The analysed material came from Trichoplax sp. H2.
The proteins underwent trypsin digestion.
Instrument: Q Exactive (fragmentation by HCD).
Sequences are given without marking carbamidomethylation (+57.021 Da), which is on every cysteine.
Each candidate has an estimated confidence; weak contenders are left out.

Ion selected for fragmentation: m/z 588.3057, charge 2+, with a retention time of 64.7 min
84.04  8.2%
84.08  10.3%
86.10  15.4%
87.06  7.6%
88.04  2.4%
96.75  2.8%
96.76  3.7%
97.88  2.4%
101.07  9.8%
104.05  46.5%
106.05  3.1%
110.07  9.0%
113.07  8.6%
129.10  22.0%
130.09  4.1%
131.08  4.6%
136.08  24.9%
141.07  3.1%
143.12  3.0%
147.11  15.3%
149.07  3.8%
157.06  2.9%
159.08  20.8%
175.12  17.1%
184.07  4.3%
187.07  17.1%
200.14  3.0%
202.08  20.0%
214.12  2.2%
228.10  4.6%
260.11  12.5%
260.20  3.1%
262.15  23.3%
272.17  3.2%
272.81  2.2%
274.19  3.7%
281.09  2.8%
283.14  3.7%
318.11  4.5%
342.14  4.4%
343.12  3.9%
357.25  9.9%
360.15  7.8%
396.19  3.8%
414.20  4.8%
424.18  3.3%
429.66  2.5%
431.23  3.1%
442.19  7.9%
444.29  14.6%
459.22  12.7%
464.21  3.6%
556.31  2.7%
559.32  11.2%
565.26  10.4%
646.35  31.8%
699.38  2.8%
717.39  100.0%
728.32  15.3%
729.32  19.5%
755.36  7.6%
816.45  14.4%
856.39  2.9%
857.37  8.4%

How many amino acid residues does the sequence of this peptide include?
Residues: 12.

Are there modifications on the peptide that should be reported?
Negative.

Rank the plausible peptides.
ASSNVASDAVVR (prob. 0.99)

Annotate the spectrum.
ion	m/z
y1	175.12
y2	274.19
y4	444.29
y5	559.32
y6	646.35
y7	717.39
y8	816.45
b2	159.08
b4	360.15
b5	459.22
y7-H2O	699.38
b2-H2O	141.07
b3-H2O	228.10
b4-H2O	342.14
b4-NH3	343.12
b5-NH3	442.19
a2	131.08
a5	431.23
imm N	87.06
imm D	88.04
Likely interfering peptide: DAMQYTSDSR, 2+, precursor 587.25. Ions: b2 187.07, y2 262.15, b3 318.11, y4 464.21, y5 565.26, y6 728.32